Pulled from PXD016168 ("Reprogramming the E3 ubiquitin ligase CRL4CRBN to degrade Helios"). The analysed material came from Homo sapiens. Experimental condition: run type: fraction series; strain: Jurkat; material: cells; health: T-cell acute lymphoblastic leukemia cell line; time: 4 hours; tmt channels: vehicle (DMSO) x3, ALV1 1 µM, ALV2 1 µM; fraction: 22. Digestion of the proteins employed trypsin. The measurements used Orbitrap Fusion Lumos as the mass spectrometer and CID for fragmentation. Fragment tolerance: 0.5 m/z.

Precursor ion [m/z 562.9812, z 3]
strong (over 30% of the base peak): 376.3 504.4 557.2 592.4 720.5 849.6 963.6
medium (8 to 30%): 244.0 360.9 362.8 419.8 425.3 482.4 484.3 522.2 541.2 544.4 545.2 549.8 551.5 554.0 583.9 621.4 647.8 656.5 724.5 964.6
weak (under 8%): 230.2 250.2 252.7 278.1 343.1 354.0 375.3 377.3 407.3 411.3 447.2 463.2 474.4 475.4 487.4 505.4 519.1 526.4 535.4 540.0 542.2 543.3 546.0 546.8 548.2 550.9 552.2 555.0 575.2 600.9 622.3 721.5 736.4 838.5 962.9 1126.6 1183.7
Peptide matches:
- (tmt)-MLFVENYGQK(tmt) (prob. 99%)
Precursor error: +0.1 ppm
Matched intensity: 68%
Protein's organism: Homo sapiens
Observed mass: 1685.922 Da
Stretches of unproven order: M1-L2
Labelled peaks:
- 252.7: y(2)(2+)
- 360.9: b(4)(2+)
- 362.8: y(4)(2+)
- 376.3: y(1)
- 377.3: y(1) M+1
- 419.8: y(5)(2+)
- 425.3: b(5)(2+)
- 474.4: b(2)
- 482.4: b(6)(2+)
- 484.3: y(6)(2+)
- 487.4: y(2)-NH3
- 504.4: y(2)
- 505.4: y(2) M+1
- 543.3: y(3)-H2O
- 544.4: y(3)-NH3
- 557.2: precursor-H2O(3+)
- 592.4: b(8)(2+)
- 621.4: b(3)
- 622.3: b(3) M+1
- 656.5: b(9)(2+)
- 720.5: b(4)
- 721.5: b(4) M+1
- 724.5: y(4)
- 838.5: y(5)
- 849.6: b(5)
- 963.6: b(6)
- 964.6: b(6) M+1
- 1126.6: b(7)
- 1183.7: b(8)